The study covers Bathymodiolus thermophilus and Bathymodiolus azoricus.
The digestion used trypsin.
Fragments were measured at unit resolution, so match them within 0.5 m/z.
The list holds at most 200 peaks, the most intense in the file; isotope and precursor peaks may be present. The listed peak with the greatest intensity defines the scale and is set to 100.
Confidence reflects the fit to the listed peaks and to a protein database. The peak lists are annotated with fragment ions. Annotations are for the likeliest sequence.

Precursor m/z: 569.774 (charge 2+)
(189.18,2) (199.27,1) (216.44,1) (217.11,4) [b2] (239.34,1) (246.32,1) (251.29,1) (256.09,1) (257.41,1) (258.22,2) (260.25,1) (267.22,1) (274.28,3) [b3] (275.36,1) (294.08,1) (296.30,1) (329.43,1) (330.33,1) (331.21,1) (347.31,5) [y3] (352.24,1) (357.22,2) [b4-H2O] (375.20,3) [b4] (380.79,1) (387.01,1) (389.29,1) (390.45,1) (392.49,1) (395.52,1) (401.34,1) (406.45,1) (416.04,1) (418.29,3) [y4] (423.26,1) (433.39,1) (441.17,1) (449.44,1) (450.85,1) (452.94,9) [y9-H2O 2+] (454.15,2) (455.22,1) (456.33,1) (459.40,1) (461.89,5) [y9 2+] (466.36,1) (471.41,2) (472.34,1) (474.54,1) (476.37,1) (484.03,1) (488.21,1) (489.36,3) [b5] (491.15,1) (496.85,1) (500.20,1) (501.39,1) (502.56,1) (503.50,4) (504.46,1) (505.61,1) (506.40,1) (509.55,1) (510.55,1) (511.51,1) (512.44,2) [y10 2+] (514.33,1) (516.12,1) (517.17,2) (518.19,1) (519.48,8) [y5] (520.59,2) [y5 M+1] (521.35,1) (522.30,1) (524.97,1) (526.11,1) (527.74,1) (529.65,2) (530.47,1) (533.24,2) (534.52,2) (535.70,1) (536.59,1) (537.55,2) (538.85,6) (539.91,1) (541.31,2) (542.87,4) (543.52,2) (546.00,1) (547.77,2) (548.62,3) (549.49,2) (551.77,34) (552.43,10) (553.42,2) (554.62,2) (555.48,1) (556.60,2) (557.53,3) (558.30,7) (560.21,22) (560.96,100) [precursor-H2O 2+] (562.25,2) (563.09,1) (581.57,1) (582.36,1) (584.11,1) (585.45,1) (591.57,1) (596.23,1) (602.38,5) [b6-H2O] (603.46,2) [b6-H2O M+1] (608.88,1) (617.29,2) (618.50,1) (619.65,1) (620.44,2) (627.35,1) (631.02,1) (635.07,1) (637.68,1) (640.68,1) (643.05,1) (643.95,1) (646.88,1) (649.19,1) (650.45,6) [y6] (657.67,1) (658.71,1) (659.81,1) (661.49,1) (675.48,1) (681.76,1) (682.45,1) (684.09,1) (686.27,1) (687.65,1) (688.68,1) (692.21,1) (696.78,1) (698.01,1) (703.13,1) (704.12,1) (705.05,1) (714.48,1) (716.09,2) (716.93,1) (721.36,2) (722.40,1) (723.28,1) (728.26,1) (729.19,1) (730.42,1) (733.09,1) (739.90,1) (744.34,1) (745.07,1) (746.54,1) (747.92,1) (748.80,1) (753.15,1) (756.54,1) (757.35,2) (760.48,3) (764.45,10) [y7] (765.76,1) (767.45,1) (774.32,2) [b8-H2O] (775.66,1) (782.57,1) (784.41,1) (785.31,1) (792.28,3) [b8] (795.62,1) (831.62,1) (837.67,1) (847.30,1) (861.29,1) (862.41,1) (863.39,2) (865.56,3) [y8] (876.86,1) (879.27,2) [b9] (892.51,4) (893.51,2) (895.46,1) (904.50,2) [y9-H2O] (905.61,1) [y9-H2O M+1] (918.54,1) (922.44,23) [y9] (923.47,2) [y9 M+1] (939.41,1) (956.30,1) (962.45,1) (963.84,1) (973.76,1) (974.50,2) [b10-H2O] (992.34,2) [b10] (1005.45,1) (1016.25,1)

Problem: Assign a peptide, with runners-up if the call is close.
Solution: DTGTNMTASLK
How sure: very high
Next best: none

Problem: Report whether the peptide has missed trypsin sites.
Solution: There are none.

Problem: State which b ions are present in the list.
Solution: b2, b3, b4, b5, b8, b9 and b10.